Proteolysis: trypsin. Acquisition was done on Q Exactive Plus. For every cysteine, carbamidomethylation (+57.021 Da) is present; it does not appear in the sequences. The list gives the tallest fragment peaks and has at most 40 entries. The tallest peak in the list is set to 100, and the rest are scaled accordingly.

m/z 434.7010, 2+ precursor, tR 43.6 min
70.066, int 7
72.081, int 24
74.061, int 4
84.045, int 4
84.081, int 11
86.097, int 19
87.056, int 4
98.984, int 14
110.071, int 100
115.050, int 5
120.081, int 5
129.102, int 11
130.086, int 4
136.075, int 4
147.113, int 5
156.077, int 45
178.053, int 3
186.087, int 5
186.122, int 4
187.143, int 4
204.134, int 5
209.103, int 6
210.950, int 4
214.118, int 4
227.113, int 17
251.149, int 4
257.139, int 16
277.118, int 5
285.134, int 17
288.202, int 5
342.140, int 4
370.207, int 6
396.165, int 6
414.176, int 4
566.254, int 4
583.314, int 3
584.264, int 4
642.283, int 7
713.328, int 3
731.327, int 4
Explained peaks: 84.045 [imm. E-H2O], 86.097 [imm. L/I], 110.071 [imm. H], 120.081 [imm. F], 156.077 [y1+], 209.103 [y2-H2O+], 227.113 [y2+], 257.139 [a2+], 277.118 [internal-FE], 285.134 [b2+], 342.140 [y3+], 396.165 [b3-H2O+], 414.176 [b3+], 566.254 [y5-H2O+], 584.264 [y5+], 642.283 [b5+], 713.328 [b6+], 731.327 [y6+]
Peptide call: HFEIDAH
Probability: 99%
Elemental formula: C39H53N11O12
Calculated mass: 867.3875 Da
Share of listed intensity explained: 66%
Backbone bonds with an ion: 6 of 6
Precursor neutral mass: 867.387 Da
Residues the ladder does not order: none